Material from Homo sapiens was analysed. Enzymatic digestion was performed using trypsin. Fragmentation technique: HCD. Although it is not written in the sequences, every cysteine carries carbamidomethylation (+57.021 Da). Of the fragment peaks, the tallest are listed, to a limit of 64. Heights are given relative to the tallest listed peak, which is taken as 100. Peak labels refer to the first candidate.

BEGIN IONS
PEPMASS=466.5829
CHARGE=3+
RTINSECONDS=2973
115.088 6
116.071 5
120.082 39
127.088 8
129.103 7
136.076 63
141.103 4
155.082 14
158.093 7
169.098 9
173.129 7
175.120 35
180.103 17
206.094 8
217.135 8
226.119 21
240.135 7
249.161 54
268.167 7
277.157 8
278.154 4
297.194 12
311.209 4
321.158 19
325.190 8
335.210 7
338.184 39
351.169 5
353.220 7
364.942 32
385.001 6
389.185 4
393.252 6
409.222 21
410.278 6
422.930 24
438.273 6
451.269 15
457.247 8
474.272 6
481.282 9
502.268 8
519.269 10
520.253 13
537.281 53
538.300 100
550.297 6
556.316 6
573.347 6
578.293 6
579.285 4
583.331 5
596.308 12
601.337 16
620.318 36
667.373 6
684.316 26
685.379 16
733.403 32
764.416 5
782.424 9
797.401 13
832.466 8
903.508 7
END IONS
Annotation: 175.120 y1+ | 338.184 y2+ | 409.222 y3+ | 537.281 y4+ | 684.316 y5+ | 797.401 y6+ | 277.157 b2+ | 502.268 b5+ | 601.337 b6+ | 158.093 y1-NH3+ | 321.158 y2-NH3+ | 519.269 y4-H2O+ | 520.253 y4-NH3+ | 620.318 y5-CH4SO+ | 733.403 y6-CH4SO+ | 903.508 y8-CH4SO+ | 583.331 b6-H2O+ | 249.161 a2+ | 474.272 a5+ | 573.347 a6+ | 226.119 internal GPA | 268.167 internal LGP | 325.190 internal GPAV | 389.185 internal LM[+15.9949]Q | 136.076 Imm-Y
Sequence: YLGPAVLM[+15.9949]QAYR, 0.99
Mass error: +6.8 ppm | Matched intensity: 52% | Protein: Succinate dehydrogenase [ubiquinone] iron-sulfur subunit, mitochondrial (SDHB, P21912) | Residues: 206-217 | Species: Homo sapiens | Residues whose order the peaks leave open: Y1-L2, G3-A5